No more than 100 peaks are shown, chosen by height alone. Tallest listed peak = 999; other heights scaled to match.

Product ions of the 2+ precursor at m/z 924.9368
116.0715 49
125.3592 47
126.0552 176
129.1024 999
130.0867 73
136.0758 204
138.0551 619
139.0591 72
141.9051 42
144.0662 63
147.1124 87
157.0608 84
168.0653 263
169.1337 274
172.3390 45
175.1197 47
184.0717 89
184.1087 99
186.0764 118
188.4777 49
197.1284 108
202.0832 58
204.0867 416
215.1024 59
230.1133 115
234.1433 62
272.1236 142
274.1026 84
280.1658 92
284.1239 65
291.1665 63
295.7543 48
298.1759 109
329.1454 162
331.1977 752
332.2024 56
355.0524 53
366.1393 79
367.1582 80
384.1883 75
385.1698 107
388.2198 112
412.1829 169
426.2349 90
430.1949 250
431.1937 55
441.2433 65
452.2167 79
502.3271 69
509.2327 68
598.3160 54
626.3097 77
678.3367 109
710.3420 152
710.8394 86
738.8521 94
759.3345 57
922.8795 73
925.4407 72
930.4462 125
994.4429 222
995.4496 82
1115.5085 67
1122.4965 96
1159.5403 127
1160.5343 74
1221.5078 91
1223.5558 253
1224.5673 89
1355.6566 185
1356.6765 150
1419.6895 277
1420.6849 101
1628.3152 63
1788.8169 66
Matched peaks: 147.11: y1+, 234.14: y2+, 331.20: y3+, 994.44: y9+, 1122.50: y10+, 1223.56: y11+, 1419.69: y13+, 710.34: y13++, 272.12: b2+, 329.15: b3+, 430.19: b4+, 626.31: b6+, 130.09: y1-NH3+, 441.24: y4-H2O+, 930.45: y9-CH4SO+, 412.18: b4-H2O+, 509.23: b5-H2O+, 129.10: a1+, 598.32: a6+, 169.13: int PV-CO, 197.13: int PV, 230.11: int TQ, 274.10: int DGT, 280.17: int TPV-H2O, 298.18: int TPV, 426.23: int PVTQ, 332.20: y3+ 13C, 710.84: y13++ 13C, 995.45: y9+ 13C, 1224.57: y11+ 13C, 1420.68: y13+ 13C
Possible identities:
* (cam)-VDGTPVTQGM(ox)ETTQPSK | 65%
* VD(cam)GTPVTQGM(ox)ETTQPSK | 10%
The doubt is over which residue is modified.

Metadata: Protease: trypsin. Spectra were recorded on Q Exactive HF using HCD fragmentation.